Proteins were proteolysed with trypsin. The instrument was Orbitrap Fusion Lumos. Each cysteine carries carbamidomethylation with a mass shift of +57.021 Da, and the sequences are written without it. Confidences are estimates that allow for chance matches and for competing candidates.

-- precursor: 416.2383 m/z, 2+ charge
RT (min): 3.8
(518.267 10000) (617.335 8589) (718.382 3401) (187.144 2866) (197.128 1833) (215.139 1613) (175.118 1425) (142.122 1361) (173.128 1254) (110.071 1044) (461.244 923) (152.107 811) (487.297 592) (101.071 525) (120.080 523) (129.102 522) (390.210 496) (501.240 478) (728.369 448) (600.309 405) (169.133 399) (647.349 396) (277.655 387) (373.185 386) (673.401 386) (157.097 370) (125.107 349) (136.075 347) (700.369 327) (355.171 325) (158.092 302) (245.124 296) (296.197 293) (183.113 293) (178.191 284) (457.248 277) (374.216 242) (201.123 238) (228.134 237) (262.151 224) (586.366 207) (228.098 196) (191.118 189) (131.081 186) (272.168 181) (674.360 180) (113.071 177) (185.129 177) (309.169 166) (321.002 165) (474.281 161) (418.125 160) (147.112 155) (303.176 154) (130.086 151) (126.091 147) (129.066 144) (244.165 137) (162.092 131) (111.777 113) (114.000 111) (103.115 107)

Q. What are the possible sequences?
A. LTVGAQSR
Assignment confidence: almost certain, 99%
Runners-up: nothing close

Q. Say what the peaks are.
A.
  175.118 y1
  262.151 y2
  390.210 y3
  461.244 y4
  518.267 y5
  617.335 y6
  309.169 y6++
  718.382 y7
  215.139 b2
  158.092 y1-NH3
  245.124 y2-NH3
  373.185 y3-NH3
  501.240 y5-NH3
  600.309 y6-NH3
  700.369 y7-H2O
  197.128 b2-H2O
  296.197 b3-H2O
  187.144 a2
  129.066 internal GA
  129.102 internal VG-CO
  157.097 internal VG
  173.128 internal TV-CO
  183.113 internal TV-H2O
  201.123 internal TV
  228.134 internal VGA
  101.071 immonium Q

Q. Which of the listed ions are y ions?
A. y1, y2, y3, y4, y5, y6 and y7.